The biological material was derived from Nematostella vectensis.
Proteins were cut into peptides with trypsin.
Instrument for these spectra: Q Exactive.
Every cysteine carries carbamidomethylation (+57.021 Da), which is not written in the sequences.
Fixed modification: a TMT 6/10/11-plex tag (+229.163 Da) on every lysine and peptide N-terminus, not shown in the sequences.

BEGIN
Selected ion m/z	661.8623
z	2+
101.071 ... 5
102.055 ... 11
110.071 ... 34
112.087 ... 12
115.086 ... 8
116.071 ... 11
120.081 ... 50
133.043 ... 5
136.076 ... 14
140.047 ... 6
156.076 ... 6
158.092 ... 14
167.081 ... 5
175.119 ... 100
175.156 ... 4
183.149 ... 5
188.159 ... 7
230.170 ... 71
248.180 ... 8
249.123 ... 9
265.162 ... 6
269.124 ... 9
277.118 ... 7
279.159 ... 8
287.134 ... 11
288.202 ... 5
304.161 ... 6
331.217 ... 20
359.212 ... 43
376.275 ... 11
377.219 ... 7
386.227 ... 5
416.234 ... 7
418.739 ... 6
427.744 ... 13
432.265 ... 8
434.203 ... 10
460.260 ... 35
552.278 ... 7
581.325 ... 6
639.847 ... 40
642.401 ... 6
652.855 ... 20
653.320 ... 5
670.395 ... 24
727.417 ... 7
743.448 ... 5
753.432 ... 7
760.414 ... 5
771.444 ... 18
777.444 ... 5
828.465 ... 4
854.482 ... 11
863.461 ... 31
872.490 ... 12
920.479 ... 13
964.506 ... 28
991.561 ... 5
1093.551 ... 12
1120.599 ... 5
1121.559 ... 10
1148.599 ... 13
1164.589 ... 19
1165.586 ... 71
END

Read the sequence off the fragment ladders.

Neutral mass 1321.710 Da (precursor m/z 661.8623, 2+).

y series, read from the C-terminus, starting from water plus a proton (19.018):
y1 175.119: +156.101 = R
y2 304.161: +129.042 = E
y4 552.278: +248.117 = a gap (could be F + T, in either order)
y5 653.320: +101.042 = T
y7 863.461: +210.141 = a gap (could be L/I + P, in either order)
y8 964.506: +101.045 = T
From: last y ion; to: whole peptide (MH+); difference: 358.21 = E with the terminal +229.16

Stepping through the b ions from the N-terminus, beginning from a proton (1.007):
b1 359.212: +358.205 = E with the terminal +229.16
b2 460.260: +101.048 = T
b4 670.395: +210.135 = a gap (could be L/I + P, in either order)
b5 771.444: +101.049 = T
b6 872.490: +101.046 = T
b8 1148.599: +276.109 = a gap (could be E + F, in either order)
Delta mass, final b ion to full peptide (MH+ minus water): 156.11 = R

Across the two ladders, b 872.490 to the complement of y 304.161: 147.07 = F

That gives ET<gap 210.135>TTFER; these steps do not settle the rest.

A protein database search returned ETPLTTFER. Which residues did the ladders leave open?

PL weighs 210.137, for the gap of 210.135.
Its calculated mass is 1321.708 Da, and the precursor gives 1321.710.

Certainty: almost certain
Ion assignments:
ion	m/z
y(1)	175.119
y(2)	304.161
y(4)	552.278
y(5)	653.320
y(7)	863.461
y(8)	964.506
b(1)	359.212
b(2)	460.260
b(4)	670.395
b(5)	771.444
b(6)	872.490
b(8)	1148.599
y(1)-NH3	158.092
y(2)-NH3	287.134
y(3)-NH3	434.203
b(5)-H2O	753.432
b(6)-H2O	854.482
a(1)	331.217
a(2)	432.265
a(4)	642.401
a(5)	743.448
a(8)	1120.599
precursor-H2O(2+)	652.855
int(TF)	249.123
int(FE)	277.118
imm(E)	102.055
imm(R-NH3)	112.087
imm(F)	120.081
intact tag	230.170